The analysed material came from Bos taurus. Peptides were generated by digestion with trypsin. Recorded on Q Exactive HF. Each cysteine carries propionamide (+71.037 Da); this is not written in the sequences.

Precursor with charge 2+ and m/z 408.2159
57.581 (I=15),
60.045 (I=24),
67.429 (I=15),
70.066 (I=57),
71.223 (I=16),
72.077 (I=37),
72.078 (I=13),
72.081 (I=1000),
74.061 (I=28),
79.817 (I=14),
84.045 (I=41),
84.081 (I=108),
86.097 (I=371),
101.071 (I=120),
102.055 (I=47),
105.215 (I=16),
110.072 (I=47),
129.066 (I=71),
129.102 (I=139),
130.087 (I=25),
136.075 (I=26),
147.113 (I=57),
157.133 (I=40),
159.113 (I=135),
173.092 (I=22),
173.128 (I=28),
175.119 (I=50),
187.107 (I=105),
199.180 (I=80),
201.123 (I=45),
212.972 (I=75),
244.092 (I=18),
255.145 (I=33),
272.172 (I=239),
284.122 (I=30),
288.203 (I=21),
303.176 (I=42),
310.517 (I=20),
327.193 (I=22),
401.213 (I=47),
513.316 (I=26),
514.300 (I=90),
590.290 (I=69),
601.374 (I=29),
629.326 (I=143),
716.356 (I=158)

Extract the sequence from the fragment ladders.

The 2+ precursor ion, m/z 408.2159, has neutral mass 814.417 Da.

y series, read from the C-terminus, beginning at water plus a proton (19.018):
y1 175.119: +156.101 = R
y2 272.172: +97.053 = P
y3 401.213: +129.041 = E
y4 514.300: +113.087 = L/I
y5 629.326: +115.026 = D
y6 716.356: +87.030 = S
MH+ - last y ion: 99.07 = V

Peptide match VSDIEPR; calc. mass 814.418 Da. The ladders do not distinguish L from I.

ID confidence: 99%
Fragment annotation: Imm-S (60.05); Imm-P (70.07); Imm-V (72.08); Imm-E-H2O (84.05); Imm-L/I (86.10); Imm-E (102.06); a2 (159.11); y1 (175.12); b2 (187.11); y2-NH3 (255.15); y2 (272.17); b3-H2O (284.12); y3 (401.21); y4 (514.30); y5 (629.33); y6 (716.36)